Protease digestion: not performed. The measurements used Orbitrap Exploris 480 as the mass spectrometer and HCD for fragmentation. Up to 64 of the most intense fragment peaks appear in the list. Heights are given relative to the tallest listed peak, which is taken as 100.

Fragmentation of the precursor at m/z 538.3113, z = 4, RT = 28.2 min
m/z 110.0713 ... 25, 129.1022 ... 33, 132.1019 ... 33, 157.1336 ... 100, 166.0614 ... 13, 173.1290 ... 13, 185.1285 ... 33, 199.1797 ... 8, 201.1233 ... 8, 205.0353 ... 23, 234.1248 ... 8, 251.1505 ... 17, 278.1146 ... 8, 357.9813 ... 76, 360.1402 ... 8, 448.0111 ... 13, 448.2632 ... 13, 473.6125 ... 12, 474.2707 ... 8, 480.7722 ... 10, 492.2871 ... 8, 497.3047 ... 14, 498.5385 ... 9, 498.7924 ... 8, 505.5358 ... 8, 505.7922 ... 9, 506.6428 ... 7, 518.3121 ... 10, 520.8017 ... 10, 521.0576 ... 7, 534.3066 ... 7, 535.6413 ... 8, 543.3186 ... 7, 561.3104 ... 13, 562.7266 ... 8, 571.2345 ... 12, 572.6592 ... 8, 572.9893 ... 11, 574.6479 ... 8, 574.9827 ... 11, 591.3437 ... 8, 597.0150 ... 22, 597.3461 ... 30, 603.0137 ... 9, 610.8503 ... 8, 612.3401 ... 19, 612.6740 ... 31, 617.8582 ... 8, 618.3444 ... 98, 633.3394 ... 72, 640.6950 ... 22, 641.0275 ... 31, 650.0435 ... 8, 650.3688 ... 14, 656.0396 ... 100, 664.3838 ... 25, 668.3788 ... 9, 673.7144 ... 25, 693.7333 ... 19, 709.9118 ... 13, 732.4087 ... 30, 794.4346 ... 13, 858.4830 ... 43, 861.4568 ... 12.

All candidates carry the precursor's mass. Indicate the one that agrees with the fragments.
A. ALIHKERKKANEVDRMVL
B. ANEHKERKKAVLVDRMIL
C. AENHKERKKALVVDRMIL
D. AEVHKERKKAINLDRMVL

A = ALIHKERKKANEVDRMVL. Matched b and y ions: 17 for A, 4 for B, 4 for C and 8 for D.

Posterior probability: 0.99
Peak identities: {"y1+": 132.1019, "y4+": 518.3121, "y5+": 633.3394, "y6+": 732.4087, "y7+": 861.4568, "y13++": 794.4346, "y14++": 858.4830, "y14+++": 572.6592, "y15+++": 618.3444, "y16+++": 656.0396, "y17+++": 693.7333, "b2+": 185.1285, "b12++": 709.9118, "b12+++": 473.6125, "b15+++": 597.0150, "b16+++": 640.6950, "b17+++": 673.7144, "a2+": 157.1336, "int(IH)": 251.1505, "Imm-H": 110.0713, "y14+++ isotope": 572.9893, "b15+++ isotope": 597.3461, "b16+++ isotope": 641.0275}